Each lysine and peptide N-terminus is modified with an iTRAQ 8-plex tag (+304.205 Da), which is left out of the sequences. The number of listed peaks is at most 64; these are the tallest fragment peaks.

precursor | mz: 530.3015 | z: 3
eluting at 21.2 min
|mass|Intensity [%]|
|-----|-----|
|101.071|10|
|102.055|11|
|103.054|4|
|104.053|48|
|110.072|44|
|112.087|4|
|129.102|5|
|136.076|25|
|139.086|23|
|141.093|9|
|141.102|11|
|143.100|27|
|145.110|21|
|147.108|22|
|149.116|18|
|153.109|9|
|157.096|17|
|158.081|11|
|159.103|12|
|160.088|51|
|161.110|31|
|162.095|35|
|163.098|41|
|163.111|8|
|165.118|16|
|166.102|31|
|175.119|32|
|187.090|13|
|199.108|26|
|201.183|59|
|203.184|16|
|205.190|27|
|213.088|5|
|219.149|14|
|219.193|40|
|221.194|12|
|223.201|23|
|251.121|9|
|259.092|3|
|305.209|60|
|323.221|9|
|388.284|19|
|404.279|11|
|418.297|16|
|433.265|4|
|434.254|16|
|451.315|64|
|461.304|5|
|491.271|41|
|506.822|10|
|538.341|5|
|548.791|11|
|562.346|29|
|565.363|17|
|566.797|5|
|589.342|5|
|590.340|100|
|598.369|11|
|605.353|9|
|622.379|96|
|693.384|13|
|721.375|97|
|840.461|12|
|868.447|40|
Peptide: EGVMFVGNK
Conf.: very strong
Could also be: none
Modified residues: only the fixed ones; Calculated monoisotopic mass: 1587.8904 Da; Mass error: -4.9 ppm; Share of listed intensity explained: 42%; Backbone bonds with an ion: 8 of 8; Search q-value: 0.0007; Order taken from the database: none
Explained peaks: 102.055: immonium E, 104.053: immonium M, 305.209: intact tag, 434.254: b1, 451.315: y1, 491.271: b2, 562.346: a3, 565.363: y2, 590.340: b3, 605.353: y3-NH3, 622.379: y3, 693.384: a4, 721.375: b4, 868.447: b5

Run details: Sampled organism(s): Acanthochromis polyacanthus. The sample: material: whole brain; time: juvenile, 5 weeks old; extract: protein, tryptic peptides, SCX fractionated; mixed channels: control and elevated CO2 (short-term, long-term, inter-generational) for sensitive and tolerant parental phenotypes. Protease used: trypsin. Acquisition instrument: Q Exactive HF.